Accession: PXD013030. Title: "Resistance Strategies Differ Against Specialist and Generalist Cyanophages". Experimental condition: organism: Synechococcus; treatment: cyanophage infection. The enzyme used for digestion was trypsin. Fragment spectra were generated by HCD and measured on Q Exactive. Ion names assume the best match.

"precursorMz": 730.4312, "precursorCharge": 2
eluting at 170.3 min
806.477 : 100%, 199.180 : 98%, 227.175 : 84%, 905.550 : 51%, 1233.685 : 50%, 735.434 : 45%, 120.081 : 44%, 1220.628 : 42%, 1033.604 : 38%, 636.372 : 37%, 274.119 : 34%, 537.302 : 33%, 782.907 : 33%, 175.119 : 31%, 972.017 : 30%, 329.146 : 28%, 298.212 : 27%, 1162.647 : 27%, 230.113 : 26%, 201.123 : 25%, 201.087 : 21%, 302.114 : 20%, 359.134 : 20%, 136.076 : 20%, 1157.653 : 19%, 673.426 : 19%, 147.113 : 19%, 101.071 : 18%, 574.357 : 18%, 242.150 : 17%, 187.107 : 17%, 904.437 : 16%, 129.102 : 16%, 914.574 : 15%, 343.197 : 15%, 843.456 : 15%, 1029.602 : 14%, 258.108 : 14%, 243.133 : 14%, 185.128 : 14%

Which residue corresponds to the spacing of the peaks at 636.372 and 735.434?
gap=99.062; residue=valine (V); residue mass=99.068

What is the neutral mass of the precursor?
1458.848 Da, calculated as (m/z − 1.00728) × 2.

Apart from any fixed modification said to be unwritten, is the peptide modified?
Modifications to report: none.

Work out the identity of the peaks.
147.113 is y1 +K, 537.302 is y5, 636.372 is y6 +V, 735.434 is y7 +V, 806.477 is y8 +A, 905.550 is y9 +V, 1033.604 is y10 +Q, 1162.647 is y11 +E, 1233.685 is y12 +A, 227.175 is b2 +IL, 298.212 is b3 +A, 1157.653 is b11, 129.102 is y1-H2O, 199.180 is a2, 185.128 is LA internal, 201.087 is AE internal, 230.113 is EQ-CO internal, 258.108 is EQ internal, 329.146 is AEQ internal, 101.071 is imm. Q, 136.076 is imm. Y

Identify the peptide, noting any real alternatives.
ILAEQVAVVYAGVK
Estimated confidence: near certain, 99%
Lower-ranked matches: -